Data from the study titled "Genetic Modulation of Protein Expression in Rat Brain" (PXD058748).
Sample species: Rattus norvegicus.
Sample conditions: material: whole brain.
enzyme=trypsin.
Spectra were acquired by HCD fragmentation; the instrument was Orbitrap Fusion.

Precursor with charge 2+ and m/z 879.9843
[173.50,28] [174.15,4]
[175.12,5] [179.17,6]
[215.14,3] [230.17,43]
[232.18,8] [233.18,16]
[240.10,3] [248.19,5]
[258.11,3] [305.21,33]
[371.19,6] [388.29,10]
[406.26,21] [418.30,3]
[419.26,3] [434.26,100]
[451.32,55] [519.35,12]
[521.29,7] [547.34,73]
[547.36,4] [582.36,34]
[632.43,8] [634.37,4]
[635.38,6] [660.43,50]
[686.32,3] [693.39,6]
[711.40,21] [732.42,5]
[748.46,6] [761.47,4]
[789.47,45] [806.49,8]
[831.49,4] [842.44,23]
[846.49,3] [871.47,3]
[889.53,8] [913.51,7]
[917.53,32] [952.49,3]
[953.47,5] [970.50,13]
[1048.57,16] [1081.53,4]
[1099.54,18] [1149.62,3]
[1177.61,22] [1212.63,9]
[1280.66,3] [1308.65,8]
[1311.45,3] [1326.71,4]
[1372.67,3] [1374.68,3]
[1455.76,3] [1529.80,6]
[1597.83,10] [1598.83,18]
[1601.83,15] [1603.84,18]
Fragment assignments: 451.32: y1, 582.36: y2, 711.40: y3, 842.44: y4, 970.50: y5, 1099.54: y6, 1212.63: y7, 434.26: b1, 547.34: b2, 660.43: b3, 789.47: b4, 917.53: b5, 1048.57: b6, 1177.61: b7, 1308.65: b8, 693.39: y3-H2O, 952.49: y5-H2O, 953.47: y5-NH3, 1081.53: y6-H2O, 406.26: a1, 519.35: a2, 632.43: a3, 761.47: a4, 889.53: a5, 1149.62: a7, 1280.66: a8, 871.47: parent-NH3++, 240.10: internal EQ-H2O, 258.11: internal EQ, 371.19: internal IEQ, 305.21: intact tag
Proposed peptides:
1. [TMTpro]-EIIEQMEMK[TMTpro] [0.99]
Modified residues: a TMTpro tag on the N-terminus and a TMTpro tag on K9
Cleavages seen: 8 of 8
Residues whose order the peaks leave open: none